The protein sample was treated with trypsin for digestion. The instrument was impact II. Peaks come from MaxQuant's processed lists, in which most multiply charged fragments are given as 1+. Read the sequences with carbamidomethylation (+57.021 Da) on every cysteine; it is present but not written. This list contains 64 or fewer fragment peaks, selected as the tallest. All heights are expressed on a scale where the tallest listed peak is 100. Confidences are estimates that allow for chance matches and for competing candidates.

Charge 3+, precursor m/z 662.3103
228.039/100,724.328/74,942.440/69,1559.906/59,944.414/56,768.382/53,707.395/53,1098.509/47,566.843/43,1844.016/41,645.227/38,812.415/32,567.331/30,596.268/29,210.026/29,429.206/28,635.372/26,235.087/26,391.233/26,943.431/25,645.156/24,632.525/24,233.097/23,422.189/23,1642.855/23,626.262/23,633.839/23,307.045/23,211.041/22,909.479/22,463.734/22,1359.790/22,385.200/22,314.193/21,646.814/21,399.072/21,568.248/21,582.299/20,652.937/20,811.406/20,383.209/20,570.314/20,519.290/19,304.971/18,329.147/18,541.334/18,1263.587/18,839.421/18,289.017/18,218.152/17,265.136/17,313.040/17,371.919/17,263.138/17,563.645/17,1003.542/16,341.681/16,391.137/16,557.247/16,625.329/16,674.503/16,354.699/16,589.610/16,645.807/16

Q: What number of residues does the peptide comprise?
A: A total of 16 residues.

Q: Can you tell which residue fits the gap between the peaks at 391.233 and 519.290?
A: The separation is 128.057, consistent with glutamine (Q) at residue mass 128.059.

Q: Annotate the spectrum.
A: 263.138 is b2; 341.681 is y5^2; 391.233 is y3; 519.290 is y4; 596.268 is b5; 724.328 is b6; 942.440 is y7; 944.414 is b8

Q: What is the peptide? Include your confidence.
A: YVDAFQYGVMEYQFPK (confidence 99%)